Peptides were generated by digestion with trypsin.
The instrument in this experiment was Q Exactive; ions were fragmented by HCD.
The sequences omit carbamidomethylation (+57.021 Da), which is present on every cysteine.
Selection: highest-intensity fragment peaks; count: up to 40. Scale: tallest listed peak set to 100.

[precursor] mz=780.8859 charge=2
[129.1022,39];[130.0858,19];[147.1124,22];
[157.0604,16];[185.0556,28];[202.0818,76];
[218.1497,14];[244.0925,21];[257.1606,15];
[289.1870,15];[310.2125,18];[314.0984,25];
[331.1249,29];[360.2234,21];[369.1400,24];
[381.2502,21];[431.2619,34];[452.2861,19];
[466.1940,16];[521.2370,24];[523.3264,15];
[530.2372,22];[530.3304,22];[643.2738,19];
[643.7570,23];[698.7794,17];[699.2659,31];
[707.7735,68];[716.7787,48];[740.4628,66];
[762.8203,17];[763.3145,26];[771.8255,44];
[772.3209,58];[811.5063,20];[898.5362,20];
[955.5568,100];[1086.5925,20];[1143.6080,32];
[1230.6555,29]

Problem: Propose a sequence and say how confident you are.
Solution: {"SNESGMGSAPIVAAAAK": 0.99}

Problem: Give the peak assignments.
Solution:
y1-18	129.1022
y1-17	130.0858
y1	147.1124
b2-17	185.0556
b2	202.0818
y2	218.1497
int NE	244.0925
y3	289.1870
int PIV	310.2125
b3-17	314.0984
b3	331.1249
y4	360.2234
int APIV	381.2502
y5	431.2619
int PIVAA	452.2861
int PIVAAA	523.3264
y6	530.3304
y8	740.4628
y9	811.5063
y10	898.5362
y11	955.5568
y12	1086.5925
y13	1143.6080
y14	1230.6555